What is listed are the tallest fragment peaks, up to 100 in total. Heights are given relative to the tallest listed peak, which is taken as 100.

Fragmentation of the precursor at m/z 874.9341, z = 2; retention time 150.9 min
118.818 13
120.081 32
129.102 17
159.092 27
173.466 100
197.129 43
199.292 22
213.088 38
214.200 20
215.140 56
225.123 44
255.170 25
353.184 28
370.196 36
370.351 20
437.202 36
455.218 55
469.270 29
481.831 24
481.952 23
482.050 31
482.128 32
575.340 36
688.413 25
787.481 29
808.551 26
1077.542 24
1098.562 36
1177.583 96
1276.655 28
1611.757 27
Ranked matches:
  ELETVC(cm)NDVLSLLDK 90%
Precursor mass error: -0.8 ppm | Share of listed intensity explained: 36% | Taxon: Homo sapiens | Precursor neutral mass: 1747.854 Da | Order not shown by the fragments: E1-T4, C6-D8, S11-K15
Fragment assignments: 1177.583: y10, 215.140: a2, 455.218: b4-H2O, 225.123: b2-H2O, 575.340: y5, 787.481: y7, 1276.655: y11, 688.413: y6, 129.102: y1-H2O

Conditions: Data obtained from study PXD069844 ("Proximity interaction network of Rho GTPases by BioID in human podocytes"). The sample under study is from Homo sapiens. Sample details: material: immortalized podocytes, streptavidin pulldown; treatment: BioID bait Rac1; genotype: nucleotide-free mutant. Protein cleavage by trypsin. The measurements were made on Orbitrap Fusion.